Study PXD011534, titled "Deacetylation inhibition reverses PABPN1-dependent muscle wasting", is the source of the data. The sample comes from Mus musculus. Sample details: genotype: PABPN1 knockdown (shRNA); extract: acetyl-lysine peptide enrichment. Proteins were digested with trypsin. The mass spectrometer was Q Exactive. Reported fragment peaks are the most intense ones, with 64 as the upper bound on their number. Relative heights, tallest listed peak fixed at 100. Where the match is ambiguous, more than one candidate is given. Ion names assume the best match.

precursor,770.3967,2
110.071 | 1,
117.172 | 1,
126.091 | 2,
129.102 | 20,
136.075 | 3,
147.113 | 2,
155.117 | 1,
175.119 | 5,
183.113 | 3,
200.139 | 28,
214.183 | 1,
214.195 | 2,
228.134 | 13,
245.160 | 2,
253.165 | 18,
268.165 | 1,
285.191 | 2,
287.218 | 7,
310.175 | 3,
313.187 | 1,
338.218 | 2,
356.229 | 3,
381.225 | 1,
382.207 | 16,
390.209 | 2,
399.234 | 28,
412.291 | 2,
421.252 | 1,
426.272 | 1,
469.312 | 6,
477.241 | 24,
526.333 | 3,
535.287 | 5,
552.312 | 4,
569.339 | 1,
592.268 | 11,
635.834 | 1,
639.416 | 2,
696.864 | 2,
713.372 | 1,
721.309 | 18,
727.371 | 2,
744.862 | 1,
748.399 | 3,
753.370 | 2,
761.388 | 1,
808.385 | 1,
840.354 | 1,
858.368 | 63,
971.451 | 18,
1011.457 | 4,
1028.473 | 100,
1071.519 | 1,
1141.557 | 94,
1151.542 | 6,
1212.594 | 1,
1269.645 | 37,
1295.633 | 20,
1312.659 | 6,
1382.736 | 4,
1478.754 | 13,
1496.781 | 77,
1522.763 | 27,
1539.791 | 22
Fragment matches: 175.119 (y1) | 390.209 (y3) | 477.241 (y4) | 592.268 (y5) | 721.309 (y6) | 858.368 (y7) | 971.451 (y8) | 1028.473 (y9) | 1141.557 (y10) | 1312.659 (y11) | 713.372 (y12²⁺) | 228.134 (b2) | 399.234 (b3) | 569.339 (b5) | 840.354 (y7-H2O) | 1295.633 (y11-NH3) | 381.225 (b3-H2O) | 382.207 (b3-NH3) | 552.312 (b5-NH3) | 200.139 (a2) | 761.388 (prec-H2O²⁺) | 1539.791 (prec) | 285.191 (int. LK[+43.0058]) | 421.252 (int. LGIH) | 110.071 (imm H)
Ranking: {"NLK[+43.0058]LGIHEDSTNR": "90%"}
PTMs: carbamylation on K3
Precursor mass error: -0.8 ppm
Share of listed intensity explained: 64%
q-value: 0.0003
From protein: Heat shock protein HSP 90-beta (Hsp90ab1, P11499)
Position in protein: 436-448
Residues whose order the peaks leave open: T11-N12